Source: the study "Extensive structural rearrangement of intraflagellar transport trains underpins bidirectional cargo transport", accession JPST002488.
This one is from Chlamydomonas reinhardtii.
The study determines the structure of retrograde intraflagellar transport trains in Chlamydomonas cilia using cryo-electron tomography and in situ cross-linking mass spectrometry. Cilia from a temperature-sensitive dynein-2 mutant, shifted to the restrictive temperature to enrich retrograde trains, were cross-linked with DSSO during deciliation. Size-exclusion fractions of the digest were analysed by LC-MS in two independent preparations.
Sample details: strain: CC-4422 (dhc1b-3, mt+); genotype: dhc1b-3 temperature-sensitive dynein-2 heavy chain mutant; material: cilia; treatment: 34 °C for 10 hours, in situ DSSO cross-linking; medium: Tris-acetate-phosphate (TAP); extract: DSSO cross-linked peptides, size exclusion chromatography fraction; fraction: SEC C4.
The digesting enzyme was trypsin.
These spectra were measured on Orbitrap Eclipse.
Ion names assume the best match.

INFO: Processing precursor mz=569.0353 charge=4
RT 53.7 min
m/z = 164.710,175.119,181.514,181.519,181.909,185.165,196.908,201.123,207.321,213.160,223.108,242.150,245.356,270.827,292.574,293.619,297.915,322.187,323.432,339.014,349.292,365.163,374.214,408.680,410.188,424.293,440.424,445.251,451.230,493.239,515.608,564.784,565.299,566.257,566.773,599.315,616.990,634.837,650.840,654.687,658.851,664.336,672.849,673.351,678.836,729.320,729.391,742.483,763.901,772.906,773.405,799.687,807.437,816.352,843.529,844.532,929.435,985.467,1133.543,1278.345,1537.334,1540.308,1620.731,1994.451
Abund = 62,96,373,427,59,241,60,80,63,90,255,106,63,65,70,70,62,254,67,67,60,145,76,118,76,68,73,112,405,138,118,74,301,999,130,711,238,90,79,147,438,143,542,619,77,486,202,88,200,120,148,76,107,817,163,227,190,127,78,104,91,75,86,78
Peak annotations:
175.12: y1
185.17: a2
201.12: internal LS
213.16: b2
322.19: y2
365.16: y5++
408.68: y6++
451.23: y3
515.61: b14+++
564.78: precursor-NH3++++
566.26: y4
599.32: b11++
664.34: b12-NH3++
672.85: b12++
673.35: b12++ M+1
729.32: y5
729.39: b13++
763.90: b14-H2O++
772.91: b14++
773.41: b14++ M+1
816.35: y6
929.44: y7
Sequence: LVKDADRDLNGFLSYDEFR (0.99)
Molecular formula: C101H153N27O33
Calculated mass: 2272.1124 Da
Error: -0.1 ppm
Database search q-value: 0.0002
Protein match: Dynein 18 kDa light chain, flagellar outer arm (Q39584)
Organism: Chlamydomonas reinhardtii